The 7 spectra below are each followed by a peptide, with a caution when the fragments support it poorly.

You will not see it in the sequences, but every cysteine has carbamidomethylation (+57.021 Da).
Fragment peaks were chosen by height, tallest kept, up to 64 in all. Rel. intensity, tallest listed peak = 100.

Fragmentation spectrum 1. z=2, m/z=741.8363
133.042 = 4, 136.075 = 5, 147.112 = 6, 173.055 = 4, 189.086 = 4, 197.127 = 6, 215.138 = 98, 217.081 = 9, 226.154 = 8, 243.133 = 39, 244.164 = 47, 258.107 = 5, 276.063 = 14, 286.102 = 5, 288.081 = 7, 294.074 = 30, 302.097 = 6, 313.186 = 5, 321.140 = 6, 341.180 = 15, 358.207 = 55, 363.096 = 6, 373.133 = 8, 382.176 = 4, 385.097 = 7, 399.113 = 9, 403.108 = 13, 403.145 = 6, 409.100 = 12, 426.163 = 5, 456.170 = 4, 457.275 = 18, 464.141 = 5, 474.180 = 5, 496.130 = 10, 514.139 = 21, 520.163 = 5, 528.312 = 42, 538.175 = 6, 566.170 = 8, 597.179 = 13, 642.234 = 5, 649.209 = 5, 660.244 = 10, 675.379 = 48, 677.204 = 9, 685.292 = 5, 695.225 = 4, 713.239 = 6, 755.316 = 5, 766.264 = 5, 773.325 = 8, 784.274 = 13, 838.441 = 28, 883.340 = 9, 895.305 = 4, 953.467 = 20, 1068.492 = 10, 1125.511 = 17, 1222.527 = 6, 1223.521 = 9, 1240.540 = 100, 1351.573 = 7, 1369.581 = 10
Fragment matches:
| m/z | ion |
|---|---|
| 147.112 | y1+ +K |
| 244.164 | y2+ +P |
| 358.207 | y3+ +N |
| 457.275 | y4+ +V |
| 528.312 | y5+ +A |
| 675.379 | y6+ +F |
| 838.441 | y7+ +Y |
| 953.467 | y8+ +D |
| 1068.492 | y9+ +D |
| 1125.511 | y10+ +G |
| 1240.540 | y11+ +N(deam) |
| 1369.581 | y12+ +E |
| 685.292 | y12++ |
| 243.133 | b2+ +LE |
| 226.154 | y2-H2O+ |
| 341.180 | y3-NH3+ |
| 1222.527 | y11-H2O+ |
| 1223.521 | y11-NH3+ |
| 1351.573 | y12-H2O+ |
| 215.138 | a2+ |
| 173.055 | internal N(deam)G |
| 288.081 | internal N(deam)GD |
| 302.097 | internal EN(deam)G |
| 382.176 | internal YFA |
| 403.108 | internal N(deam)GDD |
| 426.163 | internal DYF |
| 136.075 | immonium Y |
Shortlist: {"LEN(deam)GDDYFAVNPK": "99%"}
PTMs: deamidation on N3
Theoretical neutral mass: 1481.6674 Da

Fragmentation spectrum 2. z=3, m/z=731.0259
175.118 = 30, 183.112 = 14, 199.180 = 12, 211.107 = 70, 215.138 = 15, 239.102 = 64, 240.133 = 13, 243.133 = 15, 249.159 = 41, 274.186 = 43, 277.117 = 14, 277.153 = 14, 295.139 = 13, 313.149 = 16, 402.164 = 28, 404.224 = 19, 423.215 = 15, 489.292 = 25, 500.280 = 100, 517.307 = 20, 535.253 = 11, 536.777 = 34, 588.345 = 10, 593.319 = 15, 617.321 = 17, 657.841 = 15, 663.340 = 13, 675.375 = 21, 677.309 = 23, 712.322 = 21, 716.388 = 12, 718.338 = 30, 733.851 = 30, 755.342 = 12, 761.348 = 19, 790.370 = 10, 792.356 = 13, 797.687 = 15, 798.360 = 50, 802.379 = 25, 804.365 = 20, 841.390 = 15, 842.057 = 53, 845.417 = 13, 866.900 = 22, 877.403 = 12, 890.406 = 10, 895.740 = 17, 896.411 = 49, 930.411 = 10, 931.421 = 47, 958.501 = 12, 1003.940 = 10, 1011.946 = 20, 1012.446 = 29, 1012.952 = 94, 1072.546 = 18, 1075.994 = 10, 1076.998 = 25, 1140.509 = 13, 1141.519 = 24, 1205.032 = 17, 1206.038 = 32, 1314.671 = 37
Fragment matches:
| m/z | ion |
|---|---|
| 877.403 | y8+ |
| 716.388 | b7+ |
| 845.417 | b8+ +E |
| 423.215 | b8++ |
| 958.501 | b9+ +L |
| 1072.546 | b10+ +N |
| 536.777 | b10++ |
| 593.319 | b11++ +L |
| 1314.671 | b12+ +E |
| 657.841 | b12++ |
| 277.117 | y2-H2O+ |
Shortlist: {"LHGAHTVELNLEPSQVGNEF": "90%"}
PTMs: none
Theoretical neutral mass: 2190.0705 Da

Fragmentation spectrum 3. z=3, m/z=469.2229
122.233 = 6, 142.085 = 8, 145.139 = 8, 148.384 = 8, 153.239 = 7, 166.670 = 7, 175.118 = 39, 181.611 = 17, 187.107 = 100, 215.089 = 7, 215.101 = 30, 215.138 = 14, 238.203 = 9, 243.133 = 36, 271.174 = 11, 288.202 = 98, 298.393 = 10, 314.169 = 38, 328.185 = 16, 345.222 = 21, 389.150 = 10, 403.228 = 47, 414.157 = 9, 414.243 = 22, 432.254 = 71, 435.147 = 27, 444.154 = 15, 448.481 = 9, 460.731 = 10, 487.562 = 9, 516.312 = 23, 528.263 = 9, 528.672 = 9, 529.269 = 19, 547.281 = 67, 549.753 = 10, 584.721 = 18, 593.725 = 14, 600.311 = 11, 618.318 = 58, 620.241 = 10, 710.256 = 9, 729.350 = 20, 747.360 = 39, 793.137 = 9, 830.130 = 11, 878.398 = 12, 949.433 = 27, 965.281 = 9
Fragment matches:
| m/z | ion |
|---|---|
| 175.118 | y1+ +R |
| 288.202 | y2+ +I |
| 345.222 | y3+ +G |
| 432.254 | y4+ +S |
| 547.281 | y5+ +D |
| 618.318 | y6+ +A |
| 747.360 | y7+ +Q(deam) |
| 878.398 | y8+ +M |
| 949.433 | y9+ +A |
| 215.101 | b2+ +DV |
| 328.185 | b3+ +L |
| 528.263 | b5+ +EA |
| 271.174 | y2-NH3+ |
| 414.243 | y4-H2O+ |
| 529.269 | y5-H2O+ |
| 600.311 | y6-H2O+ |
| 729.350 | y7-H2O+ |
| 187.107 | a2+ |
| 215.138 | internal LE-CO |
| 243.133 | internal LE |
| 314.169 | internal LEA |
Shortlist: {"DVLEAMQ(deam)ADSGIR": "99%"}
PTMs: deamidation on Q7
Theoretical neutral mass: 1404.6555 Da

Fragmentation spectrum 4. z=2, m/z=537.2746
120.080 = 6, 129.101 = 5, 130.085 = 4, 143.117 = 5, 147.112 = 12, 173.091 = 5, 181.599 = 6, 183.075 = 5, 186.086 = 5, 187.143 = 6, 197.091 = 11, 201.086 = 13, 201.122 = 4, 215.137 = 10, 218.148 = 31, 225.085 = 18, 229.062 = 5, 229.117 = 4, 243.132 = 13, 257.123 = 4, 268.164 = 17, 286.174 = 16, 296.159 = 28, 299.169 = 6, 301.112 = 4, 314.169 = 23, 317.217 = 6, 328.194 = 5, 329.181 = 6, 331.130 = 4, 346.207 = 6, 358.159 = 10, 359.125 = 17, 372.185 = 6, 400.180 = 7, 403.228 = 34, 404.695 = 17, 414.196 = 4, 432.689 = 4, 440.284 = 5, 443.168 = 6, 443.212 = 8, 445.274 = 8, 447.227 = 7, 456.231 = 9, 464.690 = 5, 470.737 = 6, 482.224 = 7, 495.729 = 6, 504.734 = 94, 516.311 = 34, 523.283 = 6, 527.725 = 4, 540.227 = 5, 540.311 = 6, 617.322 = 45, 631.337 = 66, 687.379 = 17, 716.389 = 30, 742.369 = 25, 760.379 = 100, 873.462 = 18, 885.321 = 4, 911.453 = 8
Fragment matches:
| m/z | ion |
|---|---|
| 147.112 | y1+ +K |
| 218.148 | y2+ +A |
| 346.207 | y3+ +Q |
| 403.228 | y4+ +G |
| 516.311 | y5+ +L |
| 631.337 | y6+ +D |
| 760.379 | y7+ +E |
| 873.462 | y8+ +L |
| 201.086 | b2+ +(fo)-AT |
| 314.169 | b3+ +L |
| 443.212 | b4+ +E |
| 129.101 | y1-H2O+ |
| 130.085 | y1-NH3+ |
| 201.122 | y2-NH3+ |
| 328.194 | y3-H2O+ |
| 329.181 | y3-NH3+ |
| 742.369 | y7-H2O+ |
| 183.075 | b2-H2O+ |
| 296.159 | b3-H2O+ |
| 540.227 | b5-H2O+ |
| 173.091 | a2+ |
| 286.174 | a3+ |
| 186.086 | internal GQ |
| 187.143 | internal TL-CO |
| 215.137 | internal TL |
| 229.117 | internal DL |
| 243.132 | internal LE |
| 257.123 | internal GQA |
| 299.169 | internal LGQ |
| 358.159 | internal LED |
| 414.196 | internal DLGQ |
Shortlist: {"(fo)-ATLEDLGQAK": "70%", "AT(fo)LEDLGQAK": "15%"}
Too few site-determining ions to place the modification firmly.

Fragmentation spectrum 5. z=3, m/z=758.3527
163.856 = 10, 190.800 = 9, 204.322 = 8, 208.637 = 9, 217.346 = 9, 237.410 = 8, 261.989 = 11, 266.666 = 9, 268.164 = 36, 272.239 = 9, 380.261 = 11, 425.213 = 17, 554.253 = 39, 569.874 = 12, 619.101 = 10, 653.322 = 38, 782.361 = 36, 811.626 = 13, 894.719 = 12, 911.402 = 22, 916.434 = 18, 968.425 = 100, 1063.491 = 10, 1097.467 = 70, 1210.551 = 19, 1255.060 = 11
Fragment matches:
| m/z | ion |
|---|---|
| 425.213 | y3+ +YSR |
| 554.253 | y4+ +E |
| 653.322 | y5+ +V |
| 782.361 | y6+ +Q(deam) |
| 911.402 | y7+ +E |
| 968.425 | y8+ +G |
| 1097.467 | y9+ +E |
| 1210.551 | y10+ +L |
| 916.434 | b10+ |
| 1063.491 | b11+ +F |
| 268.164 | b3-H2O+ |
Shortlist: {"ATIVNAGSSDFLEGEQ(deam)VEYSR": "90%"}
PTMs: deamidation on Q16
Theoretical neutral mass: 2272.0495 Da

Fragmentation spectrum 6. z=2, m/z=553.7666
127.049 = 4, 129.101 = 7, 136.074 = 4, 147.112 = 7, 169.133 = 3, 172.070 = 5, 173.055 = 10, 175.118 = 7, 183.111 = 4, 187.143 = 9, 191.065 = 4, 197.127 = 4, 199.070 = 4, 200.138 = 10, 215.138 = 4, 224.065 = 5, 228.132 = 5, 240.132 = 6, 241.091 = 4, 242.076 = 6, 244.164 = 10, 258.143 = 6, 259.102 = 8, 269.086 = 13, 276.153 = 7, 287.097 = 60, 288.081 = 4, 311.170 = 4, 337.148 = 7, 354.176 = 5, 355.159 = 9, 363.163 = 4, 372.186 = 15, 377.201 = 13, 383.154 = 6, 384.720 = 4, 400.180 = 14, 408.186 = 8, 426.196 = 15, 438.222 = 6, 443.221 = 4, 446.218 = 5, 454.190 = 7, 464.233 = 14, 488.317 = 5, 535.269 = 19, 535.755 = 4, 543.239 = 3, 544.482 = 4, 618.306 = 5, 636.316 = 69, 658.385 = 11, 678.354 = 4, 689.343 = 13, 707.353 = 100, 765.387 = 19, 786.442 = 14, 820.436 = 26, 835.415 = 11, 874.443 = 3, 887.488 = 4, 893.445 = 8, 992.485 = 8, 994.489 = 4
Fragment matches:
| m/z | ion |
|---|---|
| 147.112 | y1+ +K |
| 276.153 | y2+ +E |
| 377.201 | y3+ +T |
| 464.233 | y4+ +S |
| 535.269 | y5+ +A |
| 636.316 | y6+ +T |
| 707.353 | y7+ +A |
| 354.176 | y7++ |
| 820.436 | y8+ +L |
| 173.055 | b2+ +N(deam)G |
| 287.097 | b3+ +N |
| 400.180 | b4+ +L |
| 129.101 | y1-H2O+ |
| 258.143 | y2-H2O+ |
| 446.218 | y4-H2O+ |
| 618.306 | y6-H2O+ |
| 689.343 | y7-H2O+ |
| 269.086 | b3-H2O+ |
| 383.154 | b4-NH3+ |
| 454.190 | b5-NH3+ |
| 259.102 | a3+ |
| 372.186 | a4+ |
| 172.070 | internal GN |
| 200.138 | internal NL-CO |
| 228.132 | internal NL |
Shortlist: {"N(deam)GNLATASTEK": "60%", "NGN(deam)LATASTEK": "35%"}
Too few site-determining ions to place the modification firmly.

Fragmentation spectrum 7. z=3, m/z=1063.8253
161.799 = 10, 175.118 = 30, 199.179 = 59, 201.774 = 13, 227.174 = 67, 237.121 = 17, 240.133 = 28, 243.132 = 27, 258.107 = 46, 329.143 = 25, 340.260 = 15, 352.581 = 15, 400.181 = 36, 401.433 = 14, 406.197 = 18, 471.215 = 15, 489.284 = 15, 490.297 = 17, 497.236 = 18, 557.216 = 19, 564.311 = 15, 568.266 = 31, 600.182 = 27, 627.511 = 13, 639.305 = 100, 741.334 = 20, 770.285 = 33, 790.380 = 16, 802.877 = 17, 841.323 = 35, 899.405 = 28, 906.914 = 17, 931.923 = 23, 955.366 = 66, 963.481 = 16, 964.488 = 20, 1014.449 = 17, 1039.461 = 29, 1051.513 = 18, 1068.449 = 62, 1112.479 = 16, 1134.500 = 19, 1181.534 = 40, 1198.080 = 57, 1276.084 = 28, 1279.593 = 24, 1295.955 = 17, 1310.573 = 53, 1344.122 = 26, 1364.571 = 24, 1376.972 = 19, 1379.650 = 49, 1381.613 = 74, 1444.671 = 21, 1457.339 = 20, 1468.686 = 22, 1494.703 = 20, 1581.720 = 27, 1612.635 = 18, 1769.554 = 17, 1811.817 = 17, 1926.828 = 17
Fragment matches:
| m/z | ion |
|---|---|
| 600.182 | y6+ |
| 770.285 | y8+ +GL |
| 841.323 | y9+ +A |
| 955.366 | y10+ +N |
| 1068.449 | y11+ +L |
| 1181.534 | y12+ +L |
| 1310.573 | y13+ +E |
| 1381.613 | y14+ +A |
| 1494.703 | y15+ +L |
| 1581.720 | y16+ +S |
| 329.143 | b4+ |
| 400.181 | b5+ +A |
| 497.236 | b6+ +P |
| 568.266 | b7+ +A |
| 639.305 | b8+ +A |
| 963.481 | b11+ +PQV |
| 1364.571 | y14-NH3+ |
| 199.179 | internal LL-CO |
| 227.174 | internal LL |
| 240.133 | internal APA |
| 243.132 | internal EL |
| 258.107 | internal AGE |
| 564.311 | internal PAAPQV |
| 964.488 | b11+ isotope |
Shortlist: {"AAGEAPAAPQVTAEDASASLAELLNAGLGGSDNE and a sodium ion in place of a proton (+21.982 Da), position not fixed by the fragments": "90%"}

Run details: The peptides come from proteins digested with trypsin. Instrument used: Orbitrap Fusion Lumos. Fragmentation used: HCD.